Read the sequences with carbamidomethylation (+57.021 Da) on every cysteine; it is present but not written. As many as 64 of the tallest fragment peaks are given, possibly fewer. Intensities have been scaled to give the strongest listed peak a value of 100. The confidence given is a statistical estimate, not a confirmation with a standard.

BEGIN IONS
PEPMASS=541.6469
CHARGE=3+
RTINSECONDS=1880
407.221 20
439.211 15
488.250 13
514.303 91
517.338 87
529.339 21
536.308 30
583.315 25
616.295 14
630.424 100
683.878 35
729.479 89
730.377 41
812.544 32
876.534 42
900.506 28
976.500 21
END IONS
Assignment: QKTELFM(ox)VLIEKK
Confidence in the match: 0.90
Close rivals: none found
Mods: oxidation on M7
Precursor mass error: +4.6 ppm
Explained intensity: 67%
Bonds covered: 5 of 12
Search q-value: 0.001
Interpreted peaks:
630.42  y5
729.48  y6
517.34  y4
876.53  y7
730.38  b6-NH3
683.88  y11^2
583.32  b5-NH3
976.50  b8-NH3
439.21  b7-NH3^2
488.25  b8-H2O^2

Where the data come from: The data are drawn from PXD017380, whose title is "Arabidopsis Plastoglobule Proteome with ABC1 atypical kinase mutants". Origin (species): Arabidopsis thaliana. Sample conditions: strain: Col-0; time: 2.5 weeks growth; medium: soil, 16 hour photoperiod. Proteins were cut into peptides with trypsin. Data acquired on Q Exactive.